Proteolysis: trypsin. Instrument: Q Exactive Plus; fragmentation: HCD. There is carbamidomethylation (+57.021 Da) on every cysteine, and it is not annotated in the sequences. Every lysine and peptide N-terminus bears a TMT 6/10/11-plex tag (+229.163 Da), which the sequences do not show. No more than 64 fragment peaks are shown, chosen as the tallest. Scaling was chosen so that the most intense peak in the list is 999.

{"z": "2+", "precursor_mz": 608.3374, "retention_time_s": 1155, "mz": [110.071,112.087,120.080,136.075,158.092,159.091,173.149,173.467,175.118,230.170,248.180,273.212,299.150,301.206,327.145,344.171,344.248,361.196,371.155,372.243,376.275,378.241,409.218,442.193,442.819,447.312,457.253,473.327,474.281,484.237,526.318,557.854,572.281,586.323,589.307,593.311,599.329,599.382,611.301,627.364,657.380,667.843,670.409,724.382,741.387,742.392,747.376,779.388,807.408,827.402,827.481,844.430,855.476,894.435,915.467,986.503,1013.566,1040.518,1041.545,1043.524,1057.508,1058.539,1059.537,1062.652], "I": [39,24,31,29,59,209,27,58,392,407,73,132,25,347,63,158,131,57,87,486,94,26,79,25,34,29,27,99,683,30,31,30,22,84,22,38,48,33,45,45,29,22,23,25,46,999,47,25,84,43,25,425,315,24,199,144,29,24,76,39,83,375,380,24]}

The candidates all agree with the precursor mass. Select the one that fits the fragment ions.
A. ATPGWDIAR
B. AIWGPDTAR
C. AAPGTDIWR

(C)

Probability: 99%
Identified fragments: 742.392 is b6 | 474.281 is y3 | 372.243 is b2 | 844.430 is y7 | 230.170 is intact tag | 175.118 is y1 | 301.206 is b1 | 855.476 is b7 | 159.091 is imm(W) | 915.467 is y8 | 344.171 is y2-NH3 | 273.212 is a1 | 344.248 is a2 | 371.155 is internal-PGTD | 1041.545 is b8 | 158.092 is y1-NH3 | 361.196 is y2 | 599.329 is prec-H2O++ | 747.376 is y6 | 627.364 is b5 | 827.402 is y7-NH3 | 526.318 is b4 | 484.237 is internal-PGTDI | 1013.566 is a8 | 457.253 is y3-NH3 | 724.382 is b6-H2O | 827.481 is a7 | 112.087 is imm(R-NH3) | 572.281 is y4-NH3 | 589.307 is y4